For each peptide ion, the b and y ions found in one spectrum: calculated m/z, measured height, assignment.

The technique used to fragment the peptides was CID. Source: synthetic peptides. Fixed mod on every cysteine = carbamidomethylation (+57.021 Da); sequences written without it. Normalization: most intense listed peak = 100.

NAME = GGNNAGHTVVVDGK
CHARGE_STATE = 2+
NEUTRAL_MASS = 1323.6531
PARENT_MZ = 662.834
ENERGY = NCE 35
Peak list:
204.13 Th / 29 y2
229.09 Th / 3 b3
319.16 Th / 35 y3
343.14 Th / 4 b4
355.15 Th / 2 b8++
414.17 Th / 12 b5
418.23 Th / 38 y4
427.74 Th / 1 y8++
454.22 Th / 7 b10++
456.25 Th / 3 y9++
471.19 Th / 6 b6
491.77 Th / 4 y10++
517.30 Th / 48 y5
548.79 Th / 22 y11++
561.27 Th / 4 b12++
589.78 Th / 9 b13++
605.81 Th / 21 y12++
608.25 Th / 29 b7
616.37 Th / 17 y6
634.32 Th / 9 y13++
709.30 Th / 15 b8
717.41 Th / 38 y7
808.37 Th / 34 b9
854.47 Th / 29 y8
907.44 Th / 54 b10
911.49 Th / 91 y9
982.53 Th / 26 y10
1006.51 Th / 59 b11
1096.57 Th / 4 y11
1121.53 Th / 100 b12
1178.55 Th / 11 b13

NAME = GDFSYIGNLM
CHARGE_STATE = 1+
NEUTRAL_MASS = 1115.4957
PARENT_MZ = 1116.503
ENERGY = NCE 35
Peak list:
547.29 Th / 14 y5
570.22 Th / 6 b5
683.30 Th / 22 b6
710.35 Th / 10 y6
740.33 Th / 5 b7
797.39 Th / 1 y7
854.37 Th / 15 b8
944.45 Th / 2 y8
967.45 Th / 100 b9

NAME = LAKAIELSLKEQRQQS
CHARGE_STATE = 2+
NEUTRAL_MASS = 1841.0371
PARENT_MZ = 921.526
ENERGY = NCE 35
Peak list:
313.22 Th / 5 b3
384.26 Th / 13 b4
470.30 Th / 3 b9++
497.34 Th / 18 b5
518.27 Th / 15 y4
598.87 Th / 2 b11++
608.84 Th / 3 y10++
626.39 Th / 20 b6
646.33 Th / 59 y5
662.90 Th / 2 b12++
673.36 Th / 2 y11++
729.90 Th / 1 y12++
739.47 Th / 30 b7
740.95 Th / 11 b13++
765.42 Th / 23 y13++
775.37 Th / 79 y6
804.98 Th / 31 b14++
826.50 Th / 15 b8
829.47 Th / 43 y14++
864.98 Th / 14 y15++
869.00 Th / 100 b15++
903.46 Th / 97 y7

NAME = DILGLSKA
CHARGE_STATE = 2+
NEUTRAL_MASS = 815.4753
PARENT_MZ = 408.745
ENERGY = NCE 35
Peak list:
218.15 Th / 3 y2
229.12 Th / 56 b2
294.69 Th / 8 y6++
305.18 Th / 15 y3
342.20 Th / 30 b3
351.23 Th / 3 y7++
364.22 Th / 85 b7++
399.22 Th / 63 b4
418.27 Th / 7 y4
475.29 Th / 54 y5
512.31 Th / 22 b5
588.37 Th / 100 y6
599.34 Th / 9 b6
727.43 Th / 49 b7

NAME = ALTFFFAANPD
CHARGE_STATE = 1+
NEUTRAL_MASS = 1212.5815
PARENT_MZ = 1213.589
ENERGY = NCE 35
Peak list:
487.21 Th / 1 y5
580.31 Th / 2 b5
727.38 Th / 4 b6
781.35 Th / 4 y7
798.42 Th / 10 b7
869.46 Th / 26 b8
928.42 Th / 1 y8
983.50 Th / 100 b9
1080.55 Th / 4 b10

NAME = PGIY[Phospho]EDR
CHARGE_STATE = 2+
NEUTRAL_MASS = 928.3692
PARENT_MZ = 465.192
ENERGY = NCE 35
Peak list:
155.08 Th / 19 b2
175.12 Th / 55 y1
268.17 Th / 11 b3
290.15 Th / 100 y2
388.15 Th / 12 y5++
416.67 Th / 32 y6++
419.19 Th / 10 y3
511.20 Th / 17 b4
640.24 Th / 87 b5
662.22 Th / 56 y4
755.26 Th / 64 b6
775.30 Th / 38 y5
832.32 Th / 84 y6

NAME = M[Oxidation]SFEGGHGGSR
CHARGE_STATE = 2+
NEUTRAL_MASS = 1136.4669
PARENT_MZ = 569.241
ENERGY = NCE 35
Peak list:
175.12 Th / 5 y1
235.07 Th / 22 b2
262.15 Th / 5 y2
285.64 Th / 2 y6++
314.15 Th / 5 y7++
319.17 Th / 13 y3
376.19 Th / 41 y4
378.67 Th / 5 y8++
381.65 Th / 2 b7++
382.14 Th / 28 b3
438.67 Th / 2 b9++
452.21 Th / 40 y9++
482.18 Th / 1 b10++
495.72 Th / 13 y10++
511.19 Th / 27 b4
513.25 Th / 22 y5
625.23 Th / 3 b6
627.30 Th / 100 y7
756.34 Th / 68 y8
762.29 Th / 27 b7
819.31 Th / 9 b8
876.33 Th / 5 b9
903.41 Th / 33 y9
963.36 Th / 8 b10
990.44 Th / 11 y10

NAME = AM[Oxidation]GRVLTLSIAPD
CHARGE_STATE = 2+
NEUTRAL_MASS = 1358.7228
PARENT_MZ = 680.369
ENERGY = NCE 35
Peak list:
231.10 Th / 39 y2
302.13 Th / 14 y3
415.22 Th / 2 y4
473.26 Th / 3 b9++
502.25 Th / 7 y5
529.80 Th / 6 b10++
531.27 Th / 2 b5
542.82 Th / 3 y10++
565.32 Th / 26 b11++
571.33 Th / 4 y11++
613.85 Th / 3 b12++
615.33 Th / 5 y6
644.35 Th / 6 b6
716.38 Th / 3 y7
745.40 Th / 3 b7
829.47 Th / 2 y8
858.49 Th / 19 b8
928.53 Th / 2 y9
945.52 Th / 5 b9
1058.60 Th / 31 b10
1129.64 Th / 100 b11
1141.66 Th / 1 y11

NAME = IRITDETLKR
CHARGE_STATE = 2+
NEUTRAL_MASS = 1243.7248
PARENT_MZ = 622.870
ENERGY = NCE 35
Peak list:
175.12 Th / 2 y1
270.19 Th / 4 b2
303.21 Th / 1 y2
323.70 Th / 5 y5++
416.30 Th / 2 y3
484.32 Th / 2 b4
488.28 Th / 2 y8++
517.35 Th / 36 y4
535.81 Th / 2 b9++
566.33 Th / 4 y9++
599.35 Th / 81 b5
646.39 Th / 100 y5
728.39 Th / 16 b6
761.42 Th / 4 y6
829.44 Th / 4 b7
862.46 Th / 7 y7
942.53 Th / 9 b8
975.55 Th / 20 y8
1070.62 Th / 50 b9
1131.65 Th / 5 y9